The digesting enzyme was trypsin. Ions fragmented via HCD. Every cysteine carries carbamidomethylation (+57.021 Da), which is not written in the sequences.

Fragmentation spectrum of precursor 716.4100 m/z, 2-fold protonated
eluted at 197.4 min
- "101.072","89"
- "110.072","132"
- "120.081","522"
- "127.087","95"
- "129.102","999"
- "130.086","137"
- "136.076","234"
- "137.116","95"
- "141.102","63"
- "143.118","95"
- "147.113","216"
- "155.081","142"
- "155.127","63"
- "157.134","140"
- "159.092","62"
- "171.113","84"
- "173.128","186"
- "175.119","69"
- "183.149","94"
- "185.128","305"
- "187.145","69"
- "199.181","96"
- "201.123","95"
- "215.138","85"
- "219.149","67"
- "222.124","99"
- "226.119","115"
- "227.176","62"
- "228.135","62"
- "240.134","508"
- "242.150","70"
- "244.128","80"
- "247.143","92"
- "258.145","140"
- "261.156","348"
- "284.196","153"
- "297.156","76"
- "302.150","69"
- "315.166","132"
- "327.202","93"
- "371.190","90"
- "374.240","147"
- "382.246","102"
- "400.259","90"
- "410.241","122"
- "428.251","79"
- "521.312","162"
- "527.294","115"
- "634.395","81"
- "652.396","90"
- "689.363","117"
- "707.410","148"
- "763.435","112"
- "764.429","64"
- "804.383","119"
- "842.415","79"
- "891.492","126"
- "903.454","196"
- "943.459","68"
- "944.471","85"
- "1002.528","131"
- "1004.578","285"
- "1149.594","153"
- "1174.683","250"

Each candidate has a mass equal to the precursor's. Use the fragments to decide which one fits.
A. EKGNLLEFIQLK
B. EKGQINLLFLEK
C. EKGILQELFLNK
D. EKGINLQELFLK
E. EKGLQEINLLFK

EKGILQELFLNK (C). Count the b and y ions that match: 4 for A, 4 for B, 12 for C, 6 for D and 8 for E.

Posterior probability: 90%
Peak identities: {"147.113": "y1", "261.156": "y2", "374.240": "y3", "521.312": "y4", "634.395": "y5", "763.435": "y6", "891.492": "y7", "1004.578": "y8", "1174.683": "y10", "258.145": "b2", "315.166": "b3", "428.251": "b4", "129.102": "y1-H2O", "130.086": "y1-NH3", "244.128": "y2-NH3", "240.134": "b2-H2O", "297.156": "b3-H2O", "410.241": "b4-H2O", "707.410": "precursor-H2O^2", "284.196": "internal GIL", "371.190": "internal LQE", "101.072": "imm Q", "120.081": "imm F"}